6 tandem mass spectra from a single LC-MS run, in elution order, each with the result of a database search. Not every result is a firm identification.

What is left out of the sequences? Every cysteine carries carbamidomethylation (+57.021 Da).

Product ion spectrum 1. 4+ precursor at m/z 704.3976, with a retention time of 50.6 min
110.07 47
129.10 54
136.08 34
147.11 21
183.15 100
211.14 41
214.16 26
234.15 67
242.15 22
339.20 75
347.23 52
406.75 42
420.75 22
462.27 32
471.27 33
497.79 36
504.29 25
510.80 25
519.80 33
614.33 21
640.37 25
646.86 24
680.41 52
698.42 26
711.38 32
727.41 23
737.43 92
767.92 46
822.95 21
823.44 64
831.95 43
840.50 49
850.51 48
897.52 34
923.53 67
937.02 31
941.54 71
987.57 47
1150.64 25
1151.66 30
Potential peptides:
- KDVRDILTPIQIEAAYHLGPHVISK selected as M+1 - high, 99%
Bonds covered: 17 of 24 | Precursor neutral mass: 2813.561 Da (M+1 peak) | Order not fixed by the main ion series: K1-D5, P20-V22
Interpreted peaks:
147.11 y(1)
234.15 y(2)
347.23 y(3)
680.41 y(6)
737.43 y(7)
850.51 y(8)
987.57 y(9)
1150.64 y(10)
646.86 y(12)(2+)
711.38 y(13)(2+)
767.92 y(14)(2+)
831.95 y(15)(2+)
937.02 y(17)(2+)
614.33 b(5)
727.41 b(6)
840.50 b(7)
420.75 b(7)(2+)
941.54 b(8)
471.27 b(8)(2+)
519.80 b(9)(2+)
640.37 b(11)(2+)
129.10 y(1)-18
822.95 y(15)-18(2+)
823.44 y(15)-17(2+)
923.53 b(8)-18
462.27 b(8)-18(2+)
510.80 b(9)-18(2+)
183.15 PI-28 internal
211.14 PI internal
214.16 IQ-28 internal
242.15 IQ internal
339.20 PIQ internal
110.07 immonium H
136.08 immonium Y

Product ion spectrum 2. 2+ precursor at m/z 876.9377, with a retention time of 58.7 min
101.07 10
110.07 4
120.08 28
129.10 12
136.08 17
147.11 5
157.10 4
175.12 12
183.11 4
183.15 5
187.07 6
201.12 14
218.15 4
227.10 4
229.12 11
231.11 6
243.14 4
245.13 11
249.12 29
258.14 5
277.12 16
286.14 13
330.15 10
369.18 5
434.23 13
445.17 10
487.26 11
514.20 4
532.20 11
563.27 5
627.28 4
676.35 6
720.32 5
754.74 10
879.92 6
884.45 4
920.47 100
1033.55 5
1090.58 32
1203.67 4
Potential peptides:
- EFADSLGIPFLETS(+27.99)AK - medium, 65%
- EFADSLGIPFLET(+27.99)SAK - very low, 25%
Precursor neutral mass: 1751.861 Da
Interpreted peaks, taking the likeliest candidate:
147.11 y(1)
218.15 y(2)
434.23 y(4)
563.27 y(5)
676.35 y(6)
920.47 y(8)
1033.55 y(9)
1090.58 y(10)
1203.67 y(11)
277.12 b(2)
720.32 b(7)
129.10 y(1)-18
201.12 y(2)-17
330.15 b(3)-18
445.17 b(4)-18
532.20 b(5)-18
249.12 a(2)
187.07 AD internal
243.14 LE internal
245.13 PF internal
258.14 SLG internal
487.26 PFLE internal
120.08 immonium F

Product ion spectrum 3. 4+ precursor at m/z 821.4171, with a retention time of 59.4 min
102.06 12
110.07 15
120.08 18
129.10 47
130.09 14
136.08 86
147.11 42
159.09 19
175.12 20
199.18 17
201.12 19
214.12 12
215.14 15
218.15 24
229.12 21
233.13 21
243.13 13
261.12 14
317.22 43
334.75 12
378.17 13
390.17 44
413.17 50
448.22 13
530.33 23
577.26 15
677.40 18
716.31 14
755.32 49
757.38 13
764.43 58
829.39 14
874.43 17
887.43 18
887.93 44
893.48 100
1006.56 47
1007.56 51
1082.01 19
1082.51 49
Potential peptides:
- LDTEEQLKEKFPEADPYEIIESFNVVAK selected as M+1 - fairly high, 90%
Bonds covered: 13 of 27 | Precursor neutral mass: 3281.639 Da (M+1 peak) | Order not fixed by the main ion series: L1-D2, T3-Q6, K8-D15, P16-E18, N24-V25
Interpreted peaks:
147.11 y(1)
218.15 y(2)
317.22 y(3)
530.33 y(5)
677.40 y(6)
764.43 y(7)
893.48 y(8)
1006.56 y(9)
229.12 b(2)
716.31 b(6)
829.39 b(7)
887.43 b(15)(2+)
1082.01 b(18)(2+)
129.10 y(1)-18
130.09 y(1)-17
201.12 a(2)
214.12 NV internal
215.14 EI-28 internal
233.13 PY-28 internal
243.13 EI internal
261.12 PY internal
390.17 PYE internal
413.17 PEAD internal
448.22 SFNV internal
102.06 immonium E
120.08 immonium F
136.08 immonium Y
887.93 b(15)(2+) 13C
1007.56 y(9) 13C
1082.51 b(18)(2+) 13C

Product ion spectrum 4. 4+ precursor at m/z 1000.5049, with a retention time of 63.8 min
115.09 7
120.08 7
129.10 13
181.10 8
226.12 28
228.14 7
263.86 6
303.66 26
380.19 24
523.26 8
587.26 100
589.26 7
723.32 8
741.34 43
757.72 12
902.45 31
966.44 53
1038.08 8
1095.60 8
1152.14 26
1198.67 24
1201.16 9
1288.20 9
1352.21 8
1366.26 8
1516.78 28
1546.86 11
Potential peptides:
- M(+15.99)RGPEPGPQPTMEGDVLDTLEALGYKGPLLEEQALTK selected as M+2 - low, 60%
Precursor neutral mass: 3997.990 Da (M+2 peak)
Interpreted peaks:
1198.67 y(11)
1546.86 y(14)
1201.16 y(22)(2+)
587.26 b(5)
741.34 b(7)
966.44 b(9)
129.10 y(1)-18
523.26 b(5)-64
723.32 b(7)-18
902.45 b(9)-64
226.12 PQ internal
380.19 PGPQ internal

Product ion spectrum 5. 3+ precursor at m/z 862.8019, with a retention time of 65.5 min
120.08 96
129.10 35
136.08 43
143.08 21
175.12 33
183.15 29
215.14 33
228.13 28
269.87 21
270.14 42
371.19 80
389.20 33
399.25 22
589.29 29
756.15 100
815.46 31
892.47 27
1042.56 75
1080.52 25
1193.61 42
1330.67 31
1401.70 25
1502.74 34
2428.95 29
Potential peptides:
- STVTIGLVQALTAHLNVNSFACLR selected as M+1 - fairly high, 90%
Bonds covered: 8 of 23 | Precursor neutral mass: 2585.384 Da (M+1 peak) | Order not fixed by the main ion series: S1-T4, G6-L11, N16-L23
Interpreted peaks:
175.12 y(1)
1080.52 y(9)
1193.61 y(10)
1330.67 y(11)
1401.70 y(12)
1502.74 y(13)
1042.56 y(19)(2+)
389.20 b(4)
270.14 b(3)-18
371.19 b(4)-18
215.14 TI internal
228.13 VQ internal
120.08 immonium F

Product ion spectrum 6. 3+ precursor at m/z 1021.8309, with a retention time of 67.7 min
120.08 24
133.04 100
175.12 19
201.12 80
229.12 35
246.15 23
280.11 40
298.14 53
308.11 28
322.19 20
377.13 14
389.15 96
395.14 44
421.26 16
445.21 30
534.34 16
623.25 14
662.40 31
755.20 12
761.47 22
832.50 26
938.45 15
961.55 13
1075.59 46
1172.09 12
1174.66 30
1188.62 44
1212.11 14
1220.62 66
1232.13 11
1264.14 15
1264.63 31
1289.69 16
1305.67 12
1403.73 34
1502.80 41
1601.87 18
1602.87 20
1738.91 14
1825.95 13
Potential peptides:
- DLCFSPGLM(+15.99)EASHVVNDVNEAVQLVFR selected as M+1 - high, 98%
Bonds covered: 21 of 26 | Precursor neutral mass: 3062.471 Da (M+1 peak) | Order not fixed by the main ion series: D1-L2, G7-A11
Interpreted peaks:
175.12 y(1)
322.19 y(2)
421.26 y(3)
534.34 y(4)
662.40 y(5)
761.47 y(6)
832.50 y(7)
961.55 y(8)
1075.59 y(9)
1174.66 y(10)
1289.69 y(11)
1403.73 y(12)
1502.80 y(13)
1601.87 y(14)
1738.91 y(15)
1825.95 y(16)
1172.09 y(21)(2+)
1220.62 y(22)(2+)
1264.14 y(23)(2+)
229.12 b(2)
389.15 b(3)
623.25 b(5)
1188.62 y(22)-64(2+)
1212.11 y(22)-17(2+)
1232.13 y(23)-64(2+)
201.12 a(2)
280.11 CF-28 internal
308.11 CF internal
377.13 CFS-18 internal
395.14 CFS internal
120.08 immonium F
133.04 immonium C(cam)
1264.63 y(23)(2+) 13C
1602.87 y(14) 13C

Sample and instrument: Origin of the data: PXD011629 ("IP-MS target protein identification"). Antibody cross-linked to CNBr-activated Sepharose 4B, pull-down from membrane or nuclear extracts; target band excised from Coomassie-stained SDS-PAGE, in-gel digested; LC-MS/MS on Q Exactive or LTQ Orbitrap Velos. The sample: material: SDS-PAGE gel band of immunoprecipitate; treatment: immunoprecipitation with monoclonal antibody; extract: antibody pull-down, in-gel digest. The proteins underwent trypsin digestion. Tandem mass spectra were obtained by HCD.